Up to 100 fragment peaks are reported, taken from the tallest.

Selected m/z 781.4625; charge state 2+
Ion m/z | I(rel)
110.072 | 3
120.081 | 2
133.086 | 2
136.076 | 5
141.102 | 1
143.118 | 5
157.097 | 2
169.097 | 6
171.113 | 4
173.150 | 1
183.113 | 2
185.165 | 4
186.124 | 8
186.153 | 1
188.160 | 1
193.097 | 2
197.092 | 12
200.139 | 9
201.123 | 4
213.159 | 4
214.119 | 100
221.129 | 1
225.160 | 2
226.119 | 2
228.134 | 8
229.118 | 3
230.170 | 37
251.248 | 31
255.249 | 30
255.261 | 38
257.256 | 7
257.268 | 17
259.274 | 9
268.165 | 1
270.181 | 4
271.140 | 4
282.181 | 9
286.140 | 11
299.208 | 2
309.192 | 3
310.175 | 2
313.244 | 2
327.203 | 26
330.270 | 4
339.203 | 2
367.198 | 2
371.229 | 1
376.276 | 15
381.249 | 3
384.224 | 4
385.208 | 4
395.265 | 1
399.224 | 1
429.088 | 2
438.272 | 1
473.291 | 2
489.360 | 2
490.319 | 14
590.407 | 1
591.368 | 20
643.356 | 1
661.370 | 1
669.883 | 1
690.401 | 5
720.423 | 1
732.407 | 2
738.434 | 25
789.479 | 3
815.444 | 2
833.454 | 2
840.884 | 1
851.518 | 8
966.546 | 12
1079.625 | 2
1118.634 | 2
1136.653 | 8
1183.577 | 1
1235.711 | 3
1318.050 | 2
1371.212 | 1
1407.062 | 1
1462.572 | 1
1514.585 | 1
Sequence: VNLVGIDIFTNK(tmt)
Certainty: almost certain, 99%
Monoisotopic mass: 1560.9078 Da; Precursor error: +1.7 ppm; Intensity explained: 63%; Backbone bonds with an ion: 10 of 11; Measured neutral mass: 1560.910 Da; Order not fixed by the main ion series: V1-N2
Peak assignments: 120.081: F immonium; 143.118: int. GI-CO; 157.097: int. VG; 171.113: int. GI; 185.165: int. LV-CO; 186.124: a2; 197.092: b2-NH3; 200.139: int. NL-CO; 201.123: int. ID-CO; 213.159: int. LV; 214.119: b2; 228.134: int. NL; 229.118: int. ID; 230.170: whole tag; 270.181: int. LVG; 286.140: int. GID; 299.208: a3; 309.192: b3-H2O; 310.175: b3-NH3; 327.203: b3; 376.276: y1; 384.224: int. NLVG; 385.208: int. VGID; 399.224: int. GIDI; 473.291: y2-NH3; 490.319: y2; 591.368: y3; 720.423: y4-H2O; 738.434: y4; 851.518: y5; 966.546: y6; 1079.625: y7; 1118.634: y8-H2O; 1136.653: y8; 1235.711: y9

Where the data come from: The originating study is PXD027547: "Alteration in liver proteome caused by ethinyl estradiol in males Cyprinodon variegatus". The origin of the sample is Cyprinodon variegatus. Conditions of this sample: run type: fraction series; material: liver; sex: male; TMT mix: 5 ethinyl estradiol 100 ng/L pools and 5 solvent control (DMSO) pools; time: 7 days exposure. For digestion, trypsin was used. Instrument for these spectra: LTQ Orbitrap Elite.